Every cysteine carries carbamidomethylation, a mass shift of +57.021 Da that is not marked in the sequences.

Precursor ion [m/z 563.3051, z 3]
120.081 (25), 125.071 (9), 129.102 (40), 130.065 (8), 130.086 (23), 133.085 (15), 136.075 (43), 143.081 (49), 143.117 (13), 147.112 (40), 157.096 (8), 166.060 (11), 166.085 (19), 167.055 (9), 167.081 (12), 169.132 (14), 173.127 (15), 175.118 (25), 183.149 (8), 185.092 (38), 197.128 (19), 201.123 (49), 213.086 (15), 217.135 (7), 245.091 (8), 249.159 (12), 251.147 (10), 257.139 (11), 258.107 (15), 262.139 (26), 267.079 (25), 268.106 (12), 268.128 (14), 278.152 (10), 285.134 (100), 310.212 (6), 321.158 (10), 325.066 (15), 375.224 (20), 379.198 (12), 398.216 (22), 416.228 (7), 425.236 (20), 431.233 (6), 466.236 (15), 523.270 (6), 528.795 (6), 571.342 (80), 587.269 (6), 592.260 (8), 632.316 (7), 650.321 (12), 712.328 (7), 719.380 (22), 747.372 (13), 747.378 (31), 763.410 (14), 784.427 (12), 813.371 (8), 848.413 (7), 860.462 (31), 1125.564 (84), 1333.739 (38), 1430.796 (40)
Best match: AADPPSLQSHIPVLDK (confidence 90%)
Modified residues: none | Monoisotopic mass: 1686.8941 Da | Precursor mass error: -0.4 ppm | Explained intensity: 33% | Bonds covered: 7 of 15
Peak identities:
120.081 25 ?
125.071 9 b2-H2O
129.102 40 y1-H2O
130.065 8 ?
130.086 23 y1-NH3
133.085 15 ?
136.075 43 ?
143.081 49 b2
143.117 13 ?
147.112 40 y1
157.096 8 ?
166.060 11 ?
166.085 19 ?
167.055 9 ?
167.081 12 ?
169.132 14 ?
173.127 15 ?
175.118 25 ?
183.149 8 ?
185.092 38 ?
197.128 19 ?
201.123 49 ?
213.086 15 ?
217.135 7 ?
245.091 8 ?
249.159 12 ?
251.147 10 ?
257.139 11 ?
258.107 15 b3
262.139 26 y2
267.079 25 ?
268.106 12 ?
268.128 14 ?
278.152 10 ?
285.134 100 ?
310.212 6 int. IPV
321.158 10 ?
325.066 15 ?
375.224 20 y3
379.198 12 ?
398.216 22 ?
416.228 7 ?
425.236 20 int. PVLD
431.233 6 ?
466.236 15 int. LQSH
523.270 6 ?
528.795 6 ?
571.342 80 y5
587.269 6 ?
592.260 8 ?
632.316 7 ?
650.321 12 int. PSLQSH
712.328 7 ?
719.380 22 ?
747.372 13 ?
747.378 31 ?
763.410 14 ?
784.427 12 ?
813.371 8 ?
848.413 7 ?
860.462 31 ?
1125.564 84 ?
1333.739 38 y12
1430.796 40 y13

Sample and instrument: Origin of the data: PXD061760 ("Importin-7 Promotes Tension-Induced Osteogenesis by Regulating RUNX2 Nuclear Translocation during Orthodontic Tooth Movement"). Sample origin: Rattus norvegicus. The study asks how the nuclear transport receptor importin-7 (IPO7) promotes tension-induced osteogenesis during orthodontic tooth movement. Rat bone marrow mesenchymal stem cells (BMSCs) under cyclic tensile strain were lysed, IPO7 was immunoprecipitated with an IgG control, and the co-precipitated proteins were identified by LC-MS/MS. Sample details: material: bone marrow mesenchymal stem cells (lysate); pull-down: IgG control; extract: immunoprecipitate. For digestion, trypsin was used. The mass spectrometer was Q Exactive. Charge deconvolution was applied to those fragments whose charge was readable.